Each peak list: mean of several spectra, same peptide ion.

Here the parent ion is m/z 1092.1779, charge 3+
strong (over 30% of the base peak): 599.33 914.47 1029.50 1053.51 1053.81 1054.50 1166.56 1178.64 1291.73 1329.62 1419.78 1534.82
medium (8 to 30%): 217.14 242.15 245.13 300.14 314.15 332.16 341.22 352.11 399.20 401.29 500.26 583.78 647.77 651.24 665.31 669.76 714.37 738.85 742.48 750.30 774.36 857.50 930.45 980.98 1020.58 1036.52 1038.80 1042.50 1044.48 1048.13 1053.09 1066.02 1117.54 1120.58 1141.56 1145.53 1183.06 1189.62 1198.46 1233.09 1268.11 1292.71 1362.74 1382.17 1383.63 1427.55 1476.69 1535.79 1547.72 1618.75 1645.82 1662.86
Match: RDSHPM[+15.9949]AVMCGITGALAAFYHDSLDVNNPR - medium; alternatively RDSH[+15.9949]PMAVMCGITGALAAFYHDSLDVNNPR - very low; alternatively RDSHPMAVM[+15.9949]CGITGALAAFYHDSLDVNNPR - very low
Protein match: Citrate synthase (gltA, P0ABH7)
Species: Escherichia coli
Assignments under the best match: 500.26: y4, 599.33: y5 +V, 714.37: y6 +D, 914.47: y8 +SL, 1029.50: y9 +D, 1166.56: y10 +H, 583.78: y10 2+, 1329.62: y11 +Y, 665.31: y11 2+, 1476.69: y12 +F, 738.85: y12 2+, 1547.72: y13 +A, 774.36: y13 2+, 1618.75: y14 +A, 930.45: y17 2+ +GAL, 980.98: y18 2+ +T, 1066.02: y20 2+ +GI, 1117.54: y21 2+ +C, 1183.06: y22 2+ +M, 1268.11: y24 2+ +AV, 242.15: int(GAL)

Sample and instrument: This one is from Escherichia coli. Fragmentation technique: HCD.